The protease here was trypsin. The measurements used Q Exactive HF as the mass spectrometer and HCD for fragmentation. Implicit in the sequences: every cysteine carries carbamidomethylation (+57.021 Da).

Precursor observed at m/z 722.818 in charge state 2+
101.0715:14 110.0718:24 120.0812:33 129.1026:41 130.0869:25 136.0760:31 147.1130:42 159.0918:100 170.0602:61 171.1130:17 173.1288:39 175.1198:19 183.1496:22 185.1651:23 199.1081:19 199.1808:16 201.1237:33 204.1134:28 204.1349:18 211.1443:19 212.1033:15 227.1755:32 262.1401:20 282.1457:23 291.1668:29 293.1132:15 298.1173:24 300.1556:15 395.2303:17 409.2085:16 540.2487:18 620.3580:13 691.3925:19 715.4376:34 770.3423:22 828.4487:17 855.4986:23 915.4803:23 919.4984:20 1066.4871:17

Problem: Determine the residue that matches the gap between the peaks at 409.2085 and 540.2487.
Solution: The interval measures 131.0402 and matches methionine (M), residue mass 131.0405.

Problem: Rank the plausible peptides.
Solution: WQNM[Oxidation]VTEMFDK - 99%

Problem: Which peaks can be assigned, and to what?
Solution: 147.1130 -> y1; 262.1401 -> y2; 409.2085 -> y3; 540.2487 -> y4; 770.3423 -> y6; 129.1026 -> y1-H2O; 130.0869 -> y1-NH3; 1066.4871 -> y9-CH4SO; 298.1173 -> b2-NH3; 101.0715 -> Q immonium; 120.0812 -> F immonium; 159.0918 -> W immonium

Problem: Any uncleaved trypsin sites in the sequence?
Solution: Count: 0.

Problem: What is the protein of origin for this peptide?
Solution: Transmembrane protein (msa-1, P91844, Caenorhabditis elegans), residues 129 to 139.

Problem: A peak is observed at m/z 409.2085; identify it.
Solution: It is y3 at m/z 409.2085: the last 3 residues (FDK), charge 1+.